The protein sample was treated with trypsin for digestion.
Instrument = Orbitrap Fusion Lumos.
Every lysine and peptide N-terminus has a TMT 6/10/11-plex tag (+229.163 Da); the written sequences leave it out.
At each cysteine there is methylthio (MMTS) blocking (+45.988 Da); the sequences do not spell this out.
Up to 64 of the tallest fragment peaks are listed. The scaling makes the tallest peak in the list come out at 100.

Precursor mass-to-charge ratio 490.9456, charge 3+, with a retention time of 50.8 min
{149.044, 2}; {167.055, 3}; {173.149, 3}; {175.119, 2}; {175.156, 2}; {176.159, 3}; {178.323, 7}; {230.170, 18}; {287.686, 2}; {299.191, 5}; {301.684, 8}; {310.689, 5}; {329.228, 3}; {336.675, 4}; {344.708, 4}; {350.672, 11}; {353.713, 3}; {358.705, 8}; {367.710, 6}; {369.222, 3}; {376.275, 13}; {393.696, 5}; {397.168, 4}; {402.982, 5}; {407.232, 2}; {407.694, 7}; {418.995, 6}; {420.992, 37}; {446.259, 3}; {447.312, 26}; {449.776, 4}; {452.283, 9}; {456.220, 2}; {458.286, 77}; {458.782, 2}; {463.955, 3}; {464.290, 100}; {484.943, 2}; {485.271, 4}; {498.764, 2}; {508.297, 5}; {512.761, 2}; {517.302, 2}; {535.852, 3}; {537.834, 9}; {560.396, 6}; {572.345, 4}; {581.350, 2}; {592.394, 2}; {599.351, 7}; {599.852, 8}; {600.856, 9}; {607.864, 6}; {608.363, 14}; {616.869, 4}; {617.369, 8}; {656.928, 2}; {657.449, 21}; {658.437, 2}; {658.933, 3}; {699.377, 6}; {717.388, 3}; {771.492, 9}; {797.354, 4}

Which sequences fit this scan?
S[Phospho]FRNPLAK
Match confidence: 99%
Next best: nothing close

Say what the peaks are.
376.275 -> y1 +K; 447.312 -> y2 +A; 560.396 -> y3 +L; 657.449 -> y4 +P; 329.228 -> y4^2; 771.492 -> y5 +N; 537.834 -> y7^2 +FR; 397.168 -> b1 +S[Phospho]; 350.672 -> b3^2 +FR; 407.694 -> b4^2 +N; 456.220 -> b5^2 +P; 512.761 -> b6^2 +L; 446.259 -> b2-98; 301.684 -> b3-98^2; 797.354 -> b4-17; 358.705 -> b4-98^2; 407.232 -> b5-98^2; 458.286 -> prec-98^3; 484.943 -> prec-18^3; 485.271 -> prec-17^3; 230.170 -> tag ion